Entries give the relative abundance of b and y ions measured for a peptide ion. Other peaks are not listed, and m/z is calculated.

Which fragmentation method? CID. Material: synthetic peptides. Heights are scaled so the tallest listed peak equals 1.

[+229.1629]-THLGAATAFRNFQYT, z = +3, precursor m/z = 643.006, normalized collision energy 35
1147.553:0.010 <y9>
1046.505:0.010 <y8>
975.468:0.040 <y7>
904.476:0.090 <b14++>
828.400:0.010 <y6>
822.944:1.000 <b13++>
758.915:0.180 <b12++>
685.381:0.040 <b11++>
628.359:0.070 <b10++>
581.361:0.010 <b3>
550.309:0.030 <b9++>
476.774:0.060 <b8++>
468.277:0.110 <b2>
441.256:0.030 <b7++>
411.187:0.010 <y3>
390.732:0.060 <b6++>
355.213:0.040 <b5++>
319.695:0.020 <b4++>
283.129:0.060 <y2>

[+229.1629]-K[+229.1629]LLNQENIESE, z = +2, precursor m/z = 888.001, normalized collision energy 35
1411.867:0.020 <b8>
1298.783:0.020 <b7>
1188.574:0.010 <y10>
1184.740:0.050 <b6>
1055.698:0.040 <b5>
962.406:0.010 <y8>
927.639:0.060 <b4>
848.363:0.030 <y7>
814.475:0.390 <b10++>
813.596:0.110 <b3>
770.959:1.000 <b9++>
720.305:0.080 <y6>
706.437:0.590 <b8++>
700.512:0.060 <b2>
649.895:0.670 <b7++>
592.874:0.160 <b6++>
587.428:0.080 <b1>
528.352:0.070 <b5++>

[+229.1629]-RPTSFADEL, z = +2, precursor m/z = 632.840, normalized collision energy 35
1004.536:0.030 <b7>
889.509:0.020 <b6>
879.409:0.020 <y8>
818.472:0.010 <b5>
567.293:0.230 <b8++>
502.772:1.000 <b7++>
445.258:0.040 <b6++>
409.740:0.020 <b5++>
386.271:0.020 <b1>